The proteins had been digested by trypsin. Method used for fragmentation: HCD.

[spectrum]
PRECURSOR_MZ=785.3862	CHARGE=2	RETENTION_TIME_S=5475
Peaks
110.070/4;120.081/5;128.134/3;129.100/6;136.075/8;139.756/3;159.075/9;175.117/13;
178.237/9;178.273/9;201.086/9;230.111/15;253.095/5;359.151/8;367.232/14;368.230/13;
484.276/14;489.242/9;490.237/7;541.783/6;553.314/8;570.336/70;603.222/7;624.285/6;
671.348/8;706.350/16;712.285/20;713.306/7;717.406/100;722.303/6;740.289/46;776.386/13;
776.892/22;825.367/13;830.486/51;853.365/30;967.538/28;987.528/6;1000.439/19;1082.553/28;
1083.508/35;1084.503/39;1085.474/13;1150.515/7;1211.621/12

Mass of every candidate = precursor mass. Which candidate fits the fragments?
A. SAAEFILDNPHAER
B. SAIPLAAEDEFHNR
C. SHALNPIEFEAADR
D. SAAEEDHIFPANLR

Option D: SAAEEDHIFPANLR.

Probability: 0.99
Ion assignments: 110.070 -> H immonium; 120.081 -> F immonium; 159.075 -> b2; 175.117 -> y1; 201.086 -> internal-AE; 230.111 -> b3; 359.151 -> b4; 484.276 -> y8 2+; 541.783 -> y9 2+; 553.314 -> y5-NH3; 570.336 -> y5; 603.222 -> b6; 706.350 -> y12 2+; 712.285 -> a7; 717.406 -> y6; 740.289 -> b7; 776.386 -> prec-H2O 2+; 776.892 -> prec-H2O 2+ M+1; 825.367 -> a8; 830.486 -> y7; 853.365 -> b8; 967.538 -> y8; 1000.439 -> b9; 1082.553 -> y9; 1150.515 -> b11-H2O; 1211.621 -> y10